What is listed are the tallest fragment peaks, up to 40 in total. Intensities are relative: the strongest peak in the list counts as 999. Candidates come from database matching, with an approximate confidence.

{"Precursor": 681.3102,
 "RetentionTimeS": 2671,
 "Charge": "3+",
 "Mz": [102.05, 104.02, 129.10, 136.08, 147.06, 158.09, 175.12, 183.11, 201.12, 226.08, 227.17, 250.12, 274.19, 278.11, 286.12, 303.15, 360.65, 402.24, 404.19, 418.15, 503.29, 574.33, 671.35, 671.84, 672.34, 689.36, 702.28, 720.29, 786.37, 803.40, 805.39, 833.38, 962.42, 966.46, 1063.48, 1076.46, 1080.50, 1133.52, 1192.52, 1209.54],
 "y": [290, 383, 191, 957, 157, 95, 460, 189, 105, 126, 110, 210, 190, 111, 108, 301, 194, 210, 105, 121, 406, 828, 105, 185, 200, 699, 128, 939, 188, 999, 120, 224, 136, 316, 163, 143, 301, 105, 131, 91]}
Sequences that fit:
* C(+71.04)KTGSGDIENYNDATQVR (confidence 75%)
* something else (confidence 25%)
Observed mass: 2040.909 Da
Identified fragments:
Imm-E: 102.05
Imm-Y: 136.08
a1+: 147.06
y1-NH3+: 158.09
y1+: 175.12
internal NY-CO: 250.12
y2+: 274.19
internal NY: 278.11
b2-NH3+: 286.12
b2+: 303.15
b7++: 360.65
y3+: 402.24
b3+: 404.19
y4+: 503.29
y5+: 574.33
y6-H2O+: 671.35
y6+: 689.36
b7-H2O+: 702.28
b7+: 720.29
y7-NH3+: 786.37
y7+: 803.40
a8+: 805.39
b8+: 833.38
b9+: 962.42
y8+: 966.46
y9-NH3+: 1063.48
b10+: 1076.46
y9+: 1080.50
y10-NH3+: 1192.52
y10+: 1209.54

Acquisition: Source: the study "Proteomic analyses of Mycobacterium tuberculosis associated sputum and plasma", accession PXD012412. Species in the dataset: Mycobacterium tuberculosis and Homo sapiens. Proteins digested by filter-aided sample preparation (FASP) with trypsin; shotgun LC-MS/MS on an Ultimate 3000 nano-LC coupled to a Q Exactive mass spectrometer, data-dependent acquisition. Conditions of this sample: extract: FASP tryptic digest. Digestion enzyme: trypsin. MS/MS on Q Exactive, fragmentation by HCD.